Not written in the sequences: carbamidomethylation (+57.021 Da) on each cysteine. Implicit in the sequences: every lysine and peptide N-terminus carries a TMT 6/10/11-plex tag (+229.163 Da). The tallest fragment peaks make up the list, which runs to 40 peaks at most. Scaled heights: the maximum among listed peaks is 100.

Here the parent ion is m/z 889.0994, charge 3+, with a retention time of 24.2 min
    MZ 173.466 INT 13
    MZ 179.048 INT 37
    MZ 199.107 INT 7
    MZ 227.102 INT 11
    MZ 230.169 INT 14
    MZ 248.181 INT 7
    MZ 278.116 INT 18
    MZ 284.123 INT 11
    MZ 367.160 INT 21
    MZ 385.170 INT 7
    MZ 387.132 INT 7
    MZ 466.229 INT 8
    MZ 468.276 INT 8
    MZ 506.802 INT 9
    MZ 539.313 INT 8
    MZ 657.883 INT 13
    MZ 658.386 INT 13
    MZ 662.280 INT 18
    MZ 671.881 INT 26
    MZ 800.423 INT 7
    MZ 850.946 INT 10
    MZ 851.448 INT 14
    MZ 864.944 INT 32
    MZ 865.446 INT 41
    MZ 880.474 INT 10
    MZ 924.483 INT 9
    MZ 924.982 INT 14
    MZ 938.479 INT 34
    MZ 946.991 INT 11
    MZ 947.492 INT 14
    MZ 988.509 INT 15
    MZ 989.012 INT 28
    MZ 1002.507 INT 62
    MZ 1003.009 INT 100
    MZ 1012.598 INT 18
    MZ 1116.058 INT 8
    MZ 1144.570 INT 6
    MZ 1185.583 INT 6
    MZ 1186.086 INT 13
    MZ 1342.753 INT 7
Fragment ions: 179.048 (y1); 278.116 (y2); 662.280 (y6); 468.276 (b2); 539.313 (b3); 1342.753 (b10); 671.881 (b10++); 800.423 (b12++); 864.944 (b13++); 938.479 (b14++); 1002.507 (b15++); 1185.583 (b19-H2O++); 1186.086 (b19-NH3++); 284.123 (int. PEG); 385.170 (int. PEGT); 387.132 (int. PCE); 230.169 (intact tag); 865.446 (b13++ isotope); 1003.009 (b15++ isotope)
Ranking:
1) THAPRPLPGWPCEFQPEGTVC: 0.90
Modifications: only the fixed ones; Calculated mass: 2664.2780 Da; Share of listed intensity explained: 64%; Backbone bonds with an ion: 9 of 20; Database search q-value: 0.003; Protein: Probable alpha/beta-glucosidase agdC (CTHT_0050770, G0SD45); Taxon: Chaetomium thermophilum; Termini: one end was not made by the enzyme

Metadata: The biological source of the sample is Thermochaetoides thermophila. Protease: trypsin. Fragmentation by HCD; spectra measured on Q Exactive Plus.